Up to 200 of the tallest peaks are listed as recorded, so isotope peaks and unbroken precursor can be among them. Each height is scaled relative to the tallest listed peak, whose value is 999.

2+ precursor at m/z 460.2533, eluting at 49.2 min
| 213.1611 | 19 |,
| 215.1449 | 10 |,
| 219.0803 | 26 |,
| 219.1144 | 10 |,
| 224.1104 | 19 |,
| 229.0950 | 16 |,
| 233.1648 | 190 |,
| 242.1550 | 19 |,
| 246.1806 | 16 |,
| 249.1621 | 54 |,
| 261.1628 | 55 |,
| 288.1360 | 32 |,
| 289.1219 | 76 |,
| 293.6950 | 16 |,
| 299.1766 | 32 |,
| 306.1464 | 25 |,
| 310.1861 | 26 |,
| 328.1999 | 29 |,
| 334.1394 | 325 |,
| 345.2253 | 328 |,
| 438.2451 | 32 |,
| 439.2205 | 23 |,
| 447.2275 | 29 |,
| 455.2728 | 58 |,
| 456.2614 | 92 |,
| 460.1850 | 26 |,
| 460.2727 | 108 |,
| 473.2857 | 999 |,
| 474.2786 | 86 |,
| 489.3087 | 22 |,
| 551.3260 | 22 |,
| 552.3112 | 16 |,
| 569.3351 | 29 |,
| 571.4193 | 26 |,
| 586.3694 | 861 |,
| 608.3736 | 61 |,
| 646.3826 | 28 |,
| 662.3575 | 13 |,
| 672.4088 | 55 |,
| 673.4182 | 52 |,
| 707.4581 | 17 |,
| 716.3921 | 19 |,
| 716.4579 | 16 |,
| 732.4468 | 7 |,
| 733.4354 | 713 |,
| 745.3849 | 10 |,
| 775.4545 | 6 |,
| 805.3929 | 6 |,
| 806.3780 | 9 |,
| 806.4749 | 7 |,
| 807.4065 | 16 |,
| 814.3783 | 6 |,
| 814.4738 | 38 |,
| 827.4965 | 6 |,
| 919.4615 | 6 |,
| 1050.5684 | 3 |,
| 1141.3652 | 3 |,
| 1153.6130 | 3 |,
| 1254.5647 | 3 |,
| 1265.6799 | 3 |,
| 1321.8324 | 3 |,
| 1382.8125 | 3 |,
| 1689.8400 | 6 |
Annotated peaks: y3 +GLR (345.2253), y4 +Q (473.2857), y5 +I (586.3694), y6 +F (733.4354), b3 +DAF (334.1394), b4 +I (447.2275), b7 +QGL (745.3849), y3-NH3 (328.1999), y4-H2O (455.2728), y4-NH3 (456.2614), y5-NH3 (569.3351), a3 (306.1464), internal-AF (219.1144), internal-FI-CO (233.1648), internal-FI (261.1628)
Match: DAFIQGLR
Confidence: very strong
Other candidates: nothing close
Modified residues: none | Theoretical neutral mass: 918.4923 Da | Bonds covered: 5 of 7 | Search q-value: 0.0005 | Precursor neutral mass: 918.492 Da | Order not shown by the fragments: D1-A2, G6-L7

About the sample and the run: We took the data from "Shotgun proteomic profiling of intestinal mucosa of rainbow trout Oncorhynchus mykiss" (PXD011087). Taxon: Oncorhynchus mykiss. Recorded for this sample: material: posterior intestinal mucosa; treatment: mock exposure (sterile tryptic soya broth); time: 3 days post exposure; extract: FASP tryptic digest. Digestion: trypsin. Data acquired on TripleTOF 5600.